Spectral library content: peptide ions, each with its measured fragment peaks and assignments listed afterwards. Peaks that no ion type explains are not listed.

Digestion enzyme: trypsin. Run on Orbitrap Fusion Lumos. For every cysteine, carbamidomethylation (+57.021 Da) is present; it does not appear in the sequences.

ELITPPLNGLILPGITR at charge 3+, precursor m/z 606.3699
1263.777;6.7% y12
1053.639;7.5% y10
1048.609;6.7% b10
1030.589;5.3% b10-H2O
939.602;6.7% y9
935.519;15.9% b9
917.504;6.0% b9-H2O
882.572;4.2% y8
769.493;50.4% y7
680.919;29.6% y13 2+
672.412;11.3% y13-NH3 2+
671.913;4.7% y13-H2O 2+
656.410;47.0% y6
638.401;5.0% y6-H2O
592.347;10.6% int(PPLNGL)
543.326;100.0% y5
526.302;4.0% y5-NH3
479.261;20.4% int(PPLNG)
457.268;6.9% b4
446.273;13.0% y4
439.256;12.3% b4-H2O
422.240;5.9% int(PPLN)
356.221;3.9% b3
338.210;5.4% b3-H2O
328.708;4.7% y6 2+
308.198;5.1% int(PPL)
285.156;4.0% int(LNG)
276.166;5.6% y2
272.167;20.6% y5 2+
268.167;3.5% int(LPG)
243.134;22.1% b2
228.133;4.7% int(LN)
227.175;4.7% int(LI)
225.124;4.0% b2-H2O
215.139;31.1% a2
211.144;3.4% int(PL)
199.180;7.1% int(LI-CO)
199.108;5.1% int(TP)
183.149;4.9% int(PL-CO)
175.119;15.6% y1
171.113;5.8% int(GL)
155.082;4.0% int(PG)
Chance of being right: 99%

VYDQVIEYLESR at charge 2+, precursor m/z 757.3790
1414.692;7.2% y11
1251.618;53.2% y10
1136.588;22.1% y9
1119.569;15.4% y9-NH3
1008.532;45.1% y8
909.466;100.0% y7
796.382;54.3% y6
667.340;34.7% y5
650.307;4.6% y5-NH3
506.226;16.5% b4
504.279;9.7% y4
407.156;13.3% int(YDQ)
406.197;5.8% int(IEY)
378.165;9.5% b3
343.160;14.0% int(DQV)
279.097;4.5% int(YD)
263.139;22.0% b2
262.150;18.0% y2
245.125;5.2% b2-H2O
244.092;25.7% int(DQ)
243.133;9.6% int(IE)
235.144;48.5% a2
228.135;4.5% int(QV)
216.097;4.2% int(DQ-CO)
215.138;8.4% int(IE-CO)
213.159;5.0% int(VI)
200.139;5.9% int(QV-CO)
185.164;10.5% int(VI-CO)
175.118;22.9% y1
136.075;68.5% imm Y
Chance of being right: 99%

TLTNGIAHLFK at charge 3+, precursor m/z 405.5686
899.516;4.6% y8
882.494;3.0% y8-NH3
785.474;13.8% y7
728.449;3.8% y6
615.367;17.2% y5
583.309;2.5% b6-NH3
544.329;8.7% y4
441.749;2.2% y8-NH3 2+
407.269;7.7% y3
398.224;2.4% int(HLF)
393.240;2.5% y7 2+
379.211;6.8% int(GIAH)
322.189;19.8% int(IAH)
308.186;1.6% y5 2+
294.183;22.5% y2
285.157;2.8% int(NGI)
276.171;4.5% y2-H2O
273.121;9.8% int(TNG)
255.110;2.3% int(TNG-H2O)
215.139;9.9% b2
197.128;3.0% b2-H2O
187.144;100.0% a2
147.113;25.2% y1
130.086;14.6% y1-NH3
129.102;21.6% y1-H2O
120.081;21.6% imm F
Chance of being right: 99%

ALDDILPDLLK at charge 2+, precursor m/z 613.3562
1041.583;58.6% y9
926.552;25.7% y8
811.533;15.7% y7
698.443;41.8% y6
585.359;71.1% y5
439.253;15.6% int(DILP)
415.182;17.6% b4
373.278;10.3% y3
344.144;24.2% int(LDD)
326.170;31.0% int(LPD)
300.155;13.7% b3
260.196;6.8% y2
229.118;14.2% int(LD)
213.086;9.8% int(PD)
211.143;13.0% int(LP)
201.123;20.9% int(LD-CO)
185.128;43.7% b2
183.148;10.5% int(LP-CO)
157.133;100.0% a2
147.112;18.4% y1
130.086;6.7% y1-NH3
129.101;17.9% y1-H2O
Chance of being right: 99%